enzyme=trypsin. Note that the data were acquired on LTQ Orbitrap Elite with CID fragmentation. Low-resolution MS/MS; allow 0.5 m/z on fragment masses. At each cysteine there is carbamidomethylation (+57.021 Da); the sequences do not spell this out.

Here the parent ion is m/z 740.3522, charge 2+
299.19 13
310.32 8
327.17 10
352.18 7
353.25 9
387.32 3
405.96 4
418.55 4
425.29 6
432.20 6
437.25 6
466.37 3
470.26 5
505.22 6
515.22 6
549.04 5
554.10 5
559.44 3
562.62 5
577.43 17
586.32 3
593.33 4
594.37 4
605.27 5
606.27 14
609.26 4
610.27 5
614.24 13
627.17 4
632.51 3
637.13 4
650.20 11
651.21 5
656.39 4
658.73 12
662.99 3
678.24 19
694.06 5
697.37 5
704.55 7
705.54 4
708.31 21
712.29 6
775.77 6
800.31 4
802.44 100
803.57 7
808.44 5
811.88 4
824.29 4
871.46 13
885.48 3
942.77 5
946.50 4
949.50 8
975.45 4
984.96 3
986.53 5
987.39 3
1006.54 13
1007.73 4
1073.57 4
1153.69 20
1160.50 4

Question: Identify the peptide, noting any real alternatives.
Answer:
  YYFGM[Oxidation]PVTSGSVR	almost certain

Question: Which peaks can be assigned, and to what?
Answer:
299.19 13 a_2+
310.32 8 ?
327.17 10 b_2+
352.18 7 ?
353.25 9 y_7++
387.32 3 ?
405.96 4 ?
418.55 4 ?
425.29 6 ?
432.20 6 ?
437.25 6 ?
466.37 3 ?
470.26 5 ?
505.22 6 y_5+
515.22 6 ?
549.04 5 ?
554.10 5 ?
559.44 3 ?
562.62 5 ?
577.43 17 y_11++
586.32 3 ?
593.33 4 ?
594.37 4 ?
605.27 5 ?
606.27 14 y_6+
609.26 4 ?
610.27 5 ?
614.24 13 ?
627.17 4 ?
632.51 3 ?
637.13 4 ?
650.20 11 a_5+
651.21 5 ?
656.39 4 ?
658.73 12 y_12++
662.99 3 ?
678.24 19 b_5+
694.06 5 ?
697.37 5 ?
704.55 7 ?
705.54 4 ?
708.31 21 ?
712.29 6 ?
775.77 6 ?
800.31 4 ?
802.44 100 y_8+
803.57 7 y_8+ iso1
808.44 5 ?
811.88 4 ?
824.29 4 ?
871.46 13 ?
885.48 3 ?
942.77 5 ?
946.50 4 ?
949.50 8 y_9+
975.45 4 b_8+
984.96 3 ?
986.53 5 ?
987.39 3 ?
1006.54 13 y_10+
1007.73 4 y_10+ iso1
1073.57 4 ?
1153.69 20 y_11+
1160.50 4 ?